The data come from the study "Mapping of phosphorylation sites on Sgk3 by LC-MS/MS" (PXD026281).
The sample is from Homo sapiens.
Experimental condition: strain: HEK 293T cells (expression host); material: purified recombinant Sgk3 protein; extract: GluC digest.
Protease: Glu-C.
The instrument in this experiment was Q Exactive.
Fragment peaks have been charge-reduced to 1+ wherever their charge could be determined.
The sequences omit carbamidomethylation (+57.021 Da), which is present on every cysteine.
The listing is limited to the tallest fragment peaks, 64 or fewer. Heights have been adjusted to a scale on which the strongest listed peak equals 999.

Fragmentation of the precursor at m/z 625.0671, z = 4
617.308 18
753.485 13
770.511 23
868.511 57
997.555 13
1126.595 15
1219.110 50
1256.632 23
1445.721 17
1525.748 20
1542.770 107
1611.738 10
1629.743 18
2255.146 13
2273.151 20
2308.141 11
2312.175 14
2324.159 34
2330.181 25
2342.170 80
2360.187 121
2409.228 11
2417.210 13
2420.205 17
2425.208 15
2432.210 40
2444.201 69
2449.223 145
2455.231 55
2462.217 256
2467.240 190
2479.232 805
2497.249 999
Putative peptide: ARIRQKDEEDKARFRGIFSH + a calcium ion in place of two protons (+37.947 Da) (site open) [possible]
Peak identities:
617.308 18 ?
753.485 13 b6
770.511 23 ?
868.511 57 b7
997.555 13 b8
1126.595 15 b9
1219.110 50 ?
1256.632 23 ?
1445.721 17 ?
1525.748 20 ?
1542.770 107 ?
1611.738 10 y13-H2O
1629.743 18 y13
2255.146 13 b18
2273.151 20 ?
2308.141 11 ?
2312.175 14 ?
2324.159 34 b19-H2O
2330.181 25 ?
2342.170 80 b19
2360.187 121 ?
2409.228 11 ?
2417.210 13 ?
2420.205 17 ?
2425.208 15 ?
2432.210 40 ?
2444.201 69 ?
2449.223 145 ?
2455.231 55 ?
2462.217 256 ?
2467.240 190 ?
2479.232 805 ?
2497.249 999 parent